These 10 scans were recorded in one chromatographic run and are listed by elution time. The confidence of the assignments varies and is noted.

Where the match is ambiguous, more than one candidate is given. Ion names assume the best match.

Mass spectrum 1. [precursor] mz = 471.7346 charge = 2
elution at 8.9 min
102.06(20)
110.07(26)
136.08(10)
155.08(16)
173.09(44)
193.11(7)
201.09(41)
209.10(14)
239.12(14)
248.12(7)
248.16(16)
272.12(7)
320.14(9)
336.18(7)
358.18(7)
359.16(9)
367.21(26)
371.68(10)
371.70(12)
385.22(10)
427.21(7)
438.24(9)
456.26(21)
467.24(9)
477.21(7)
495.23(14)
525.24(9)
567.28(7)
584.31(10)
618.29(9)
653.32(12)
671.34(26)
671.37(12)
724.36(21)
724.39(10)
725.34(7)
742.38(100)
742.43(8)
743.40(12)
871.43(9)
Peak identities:
248.16,y2 +TK
385.22,y3 +H
456.26,y4 +A
584.31,y5 +Q
671.34,y6 +S
336.18,y6++
742.38,y7 +A
371.70,y7++
871.43,y8 +E
201.09,b2 +AE
272.12,b3 +A
359.16,b4 +S
367.21,y3-H2O
438.24,y4-H2O
567.28,y5-NH3
653.32,y6-H2O
724.36,y7-H2O
725.34,y7-NH3
427.21,y8-H2O++
173.09,a2
209.10,int AH
239.12,int HT
358.18,int ASQA
102.06,immonium E
Peptide call: AEASQAHTK
Estimated probability: 0.99
Next best: none
PTMs: none; Precursor neutral mass: 941.455 Da; Specificity: one end was not made by the enzyme

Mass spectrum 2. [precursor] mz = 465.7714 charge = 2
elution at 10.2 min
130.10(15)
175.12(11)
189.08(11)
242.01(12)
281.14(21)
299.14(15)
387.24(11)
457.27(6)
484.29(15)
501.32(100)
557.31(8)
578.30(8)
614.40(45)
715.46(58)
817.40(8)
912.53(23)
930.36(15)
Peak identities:
175.12,y1 +R
501.32,y5
614.40,y6 +L
484.29,y5-NH3
457.27,p-NH3++
Peptide call: RC[Carbamidomethyl]LAIAAR
Estimated probability: 0.70
Next best: none
Precursor neutral mass: 929.528 Da

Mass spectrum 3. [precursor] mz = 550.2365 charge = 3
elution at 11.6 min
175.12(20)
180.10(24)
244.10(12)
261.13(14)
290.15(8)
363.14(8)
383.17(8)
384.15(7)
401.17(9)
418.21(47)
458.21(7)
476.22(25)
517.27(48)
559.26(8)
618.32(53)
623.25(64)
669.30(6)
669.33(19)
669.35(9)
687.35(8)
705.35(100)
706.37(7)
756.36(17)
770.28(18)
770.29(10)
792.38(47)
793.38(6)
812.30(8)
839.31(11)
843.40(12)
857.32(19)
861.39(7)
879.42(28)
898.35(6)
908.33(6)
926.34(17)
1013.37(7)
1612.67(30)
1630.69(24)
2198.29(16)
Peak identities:
175.12,y1 +R
290.15,y2 +D
418.21,y3 +Q
517.27,y4 +V
618.32,y5 +T
705.35,y6 +S
792.38,y7 +S
879.42,y8 +S
261.13,b2 +LM[Oxidation]
476.22,b4 +TN
770.29,b6 +M[Dioxidation]M
857.32,b7 +S
401.17,y3-NH3
687.35,y6-H2O
458.21,b4-H2O
839.31,b7-H2O
926.34,b8-H2O
1013.37,b9-H2O
363.14,int M[Oxidation]TN
793.38,y7 isotope
Peptide call: LM[Oxidation]TNM[Dioxidation]MSSSTVQDR
Estimated probability: 0.90
Next best: none
PTMs: oxidation on M2 and dioxidation on M5; Precursor neutral mass: 1647.688 Da

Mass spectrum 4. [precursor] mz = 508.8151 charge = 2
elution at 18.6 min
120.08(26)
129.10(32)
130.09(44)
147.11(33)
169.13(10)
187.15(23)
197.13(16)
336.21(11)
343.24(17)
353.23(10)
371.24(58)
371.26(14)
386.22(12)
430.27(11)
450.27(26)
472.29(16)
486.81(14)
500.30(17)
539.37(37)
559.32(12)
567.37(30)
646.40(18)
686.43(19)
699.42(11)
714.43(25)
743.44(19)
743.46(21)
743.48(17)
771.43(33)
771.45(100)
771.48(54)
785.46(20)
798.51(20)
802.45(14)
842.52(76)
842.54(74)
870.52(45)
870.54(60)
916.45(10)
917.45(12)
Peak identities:
147.11,y1 +K
450.27,y4 +FGV
646.40,y6 +PV
371.24,b3 +TLR
567.37,b5 +PV
714.43,b6 +F
771.45,b7 +G
386.22,b7++
870.52,b8 +V
129.10,y1-H2O
130.09,y1-NH3
785.46,y7-NH3
197.13,b2-H2O
353.23,b3-H2O
187.15,a2
343.24,a3
539.37,a5
686.43,a6
743.46,a7
842.52,a8
500.30,p-NH3++
120.08,immonium F
Peptide call: TLRPVFGVK
Estimated probability: 0.99
Next best: none
PTMs: none; Precursor neutral mass: 1015.616 Da; Specificity: one end was not made by the enzyme

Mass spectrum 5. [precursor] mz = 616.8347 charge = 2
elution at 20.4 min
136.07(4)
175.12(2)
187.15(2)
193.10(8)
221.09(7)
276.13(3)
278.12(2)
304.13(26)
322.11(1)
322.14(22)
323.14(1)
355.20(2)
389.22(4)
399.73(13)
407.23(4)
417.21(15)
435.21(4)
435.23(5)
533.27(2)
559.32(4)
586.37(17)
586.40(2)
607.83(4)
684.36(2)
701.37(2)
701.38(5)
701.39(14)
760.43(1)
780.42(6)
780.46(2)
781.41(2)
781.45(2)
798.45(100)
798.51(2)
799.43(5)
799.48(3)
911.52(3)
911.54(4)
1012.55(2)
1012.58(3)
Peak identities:
175.12,y1 +R
586.37,y5
701.39,y6 +N[Deamidated]
798.45,y7 +P
399.73,y7++
911.52,y8 +L
1012.58,y9 +T
221.09,b2 +GY
322.14,b3 +T
435.23,b4 +L
684.36,y6-NH3
304.13,b3-H2O
417.21,b4-H2O
193.10,a2
407.23,a4
607.83,p-H2O++
136.07,immonium Y
323.14,b3 isotope
Peptide call: GYTLPN[Deamidated]GLQLR
Estimated probability: 0.99
Next best: none
PTMs: deamidation on N6; Precursor neutral mass: 1231.655 Da

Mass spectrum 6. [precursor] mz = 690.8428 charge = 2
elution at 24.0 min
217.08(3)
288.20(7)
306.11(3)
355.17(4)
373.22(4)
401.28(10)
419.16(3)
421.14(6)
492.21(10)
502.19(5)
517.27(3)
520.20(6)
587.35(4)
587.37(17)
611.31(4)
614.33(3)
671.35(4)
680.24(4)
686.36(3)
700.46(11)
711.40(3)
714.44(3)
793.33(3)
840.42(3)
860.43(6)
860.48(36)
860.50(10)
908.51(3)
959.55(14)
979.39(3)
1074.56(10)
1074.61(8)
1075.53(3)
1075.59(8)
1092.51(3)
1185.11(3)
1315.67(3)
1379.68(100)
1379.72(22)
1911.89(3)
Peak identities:
288.20,y2 +LR
401.28,y3 +L
587.37,y4 +W
700.46,y5 +L
860.48,y6 +C[Carbamidomethyl]
959.55,y7 +V
1074.56,y8 +D
611.31,y9++ +M[Oxidation]
306.11,b3 +TGM[Oxidation]
421.14,b4 +D
520.20,b5 +V
680.24,b6 +C[Carbamidomethyl]
793.33,b7 +L
979.39,b8 +W
1092.51,b9 +L
502.19,b5-H2O
492.21,a5
1379.68,p
419.16,int GM[Oxidation]DV
Peptide call: TGM[Oxidation]DVC[Carbamidomethyl]LWLLR with an M+1 precursor
Estimated probability: 0.99
Next best: none
PTMs: oxidation on M3 and carbamidomethylation on C6; Precursor neutral mass: 1379.671 Da (M+1 peak)

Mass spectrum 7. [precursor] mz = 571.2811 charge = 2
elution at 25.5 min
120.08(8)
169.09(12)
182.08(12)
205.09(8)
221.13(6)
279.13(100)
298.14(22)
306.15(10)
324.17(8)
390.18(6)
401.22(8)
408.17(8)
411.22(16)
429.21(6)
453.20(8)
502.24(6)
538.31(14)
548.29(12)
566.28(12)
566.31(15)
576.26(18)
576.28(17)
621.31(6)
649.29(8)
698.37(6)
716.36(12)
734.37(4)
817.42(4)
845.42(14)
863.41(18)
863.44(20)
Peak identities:
182.08,y1 +Y
279.13,y2 +P
408.17,y3 +E
576.26,y5 +PA
566.31,b5
734.37,b7 +PA
863.44,b8 +E
390.18,y3-H2O
401.22,b4-H2O
548.29,b5-H2O
716.36,b7-H2O
845.42,b8-H2O
538.31,a5
298.14,int PAE
453.20,int TFGF
120.08,immonium F
Peptide call: LTFGFPAEPY
Estimated probability: 0.85
Next best: none
PTMs: none; Precursor neutral mass: 1140.548 Da; Specificity: one end was not made by the enzyme

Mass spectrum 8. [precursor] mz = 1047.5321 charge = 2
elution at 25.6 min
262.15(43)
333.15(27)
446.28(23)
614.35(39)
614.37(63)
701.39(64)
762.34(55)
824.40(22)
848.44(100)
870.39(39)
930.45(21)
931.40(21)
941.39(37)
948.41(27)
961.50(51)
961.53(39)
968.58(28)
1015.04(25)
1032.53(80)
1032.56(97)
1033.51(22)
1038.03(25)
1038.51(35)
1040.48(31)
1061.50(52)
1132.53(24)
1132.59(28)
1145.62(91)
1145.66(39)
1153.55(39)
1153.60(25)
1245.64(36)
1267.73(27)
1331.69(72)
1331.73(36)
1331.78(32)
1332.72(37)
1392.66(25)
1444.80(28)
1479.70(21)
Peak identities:
262.15,y2 +SR
446.28,y4 +AL
614.37,y6 +PA
701.39,y7 +S
848.44,y8 +M[Oxidation]
961.50,y9 +I
1032.56,y10 +A
1145.62,y11 +L
1331.73,y12 +W
1444.80,y13 +L
333.15,b3 +NFA
762.34,b8
948.41,b9 +W
1061.50,b10 +L
1132.53,b11 +A
1245.64,b12 +I
1392.66,b13 +M[Oxidation]
1479.70,b14 +S
1267.73,y12-CH4SO
931.40,b9-NH3
1033.51,a10
1015.04,p-CH4SO++
1038.03,p-H2O++
1038.51,p-NH3++
Peptide call: NFASDGGLWLAIM[Oxidation]SPAALSR with an M+1 precursor
Estimated probability: 0.99
Next best: none
PTMs: oxidation on M13; Precursor neutral mass: 2093.050 Da (M+1 peak)

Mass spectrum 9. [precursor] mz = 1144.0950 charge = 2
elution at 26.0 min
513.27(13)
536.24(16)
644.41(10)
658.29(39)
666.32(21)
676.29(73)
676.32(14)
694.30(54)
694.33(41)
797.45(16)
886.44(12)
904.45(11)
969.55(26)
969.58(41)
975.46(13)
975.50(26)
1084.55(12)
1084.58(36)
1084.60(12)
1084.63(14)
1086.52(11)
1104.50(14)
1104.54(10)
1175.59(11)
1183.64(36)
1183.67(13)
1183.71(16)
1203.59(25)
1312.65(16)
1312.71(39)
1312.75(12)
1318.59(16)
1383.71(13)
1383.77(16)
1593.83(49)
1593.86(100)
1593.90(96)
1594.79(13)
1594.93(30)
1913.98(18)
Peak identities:
644.41,y6
969.55,y9 +PDI
1084.58,y10 +D
1183.67,y11 +V
1312.71,y12 +E
1383.71,y13 +A
1593.86,y15 +PL
797.45,y15++
536.24,b5
694.30,b7 +SA
904.45,b9 +PL
975.50,b10 +A
1104.54,b11 +E
1203.59,b12 +V
1318.59,b13 +D
1084.55,y21-H2O++
676.29,b7-H2O
886.44,b9-H2O
1086.52,b11-H2O
666.32,a7
1175.59,a12
Peptide call: TTAVM[Dioxidation]SAPLAEVDPDIAELLAK
Estimated probability: 0.40
Next best: none
Precursor neutral mass: 2286.175 Da

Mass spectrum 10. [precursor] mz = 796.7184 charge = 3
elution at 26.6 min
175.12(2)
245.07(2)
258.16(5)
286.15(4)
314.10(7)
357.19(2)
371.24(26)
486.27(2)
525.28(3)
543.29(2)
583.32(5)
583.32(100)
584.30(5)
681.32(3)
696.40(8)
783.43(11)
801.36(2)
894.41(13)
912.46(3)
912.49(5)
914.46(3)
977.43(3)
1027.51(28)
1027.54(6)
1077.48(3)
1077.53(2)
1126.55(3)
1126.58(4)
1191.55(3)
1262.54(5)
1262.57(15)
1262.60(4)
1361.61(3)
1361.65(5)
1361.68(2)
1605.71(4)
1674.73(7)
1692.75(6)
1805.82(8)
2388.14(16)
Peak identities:
175.12,y1 +R
371.24,y3 +PV
486.27,y4 +D
583.32,y5 +P
696.40,y6 +I
783.43,y7 +S
912.46,y8 +E
1027.51,y9 +D
1126.58,y10 +V
286.15,b2 +WV
357.19,b3 +A
543.29,b5 +SV
914.46,b8 +EEL
1077.48,b9 +M[Dioxidation]
1191.55,b10 +N
1262.57,b11 +A
1361.65,b12 +V
1605.71,b14 +DE
1692.75,b15 +S
1805.82,b16 +I
525.28,b5-H2O
1674.73,b15-H2O
258.16,a2
2388.14,p
245.07,int DE
Peptide call: WVASVEELM[Dioxidation]NAVDESIPDPVR
Estimated probability: 0.90
Next best: none
PTMs: dioxidation on M9; Precursor neutral mass: 2387.133 Da

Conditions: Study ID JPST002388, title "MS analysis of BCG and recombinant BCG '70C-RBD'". Sample conditions: organism: Mycobacterium bovis BCG; medium: Sauton medium; extract: SDS-PAGE gel band, in-gel trypsin digest. For digestion, trypsin was used. Acquisition instrument: TripleTOF 5600.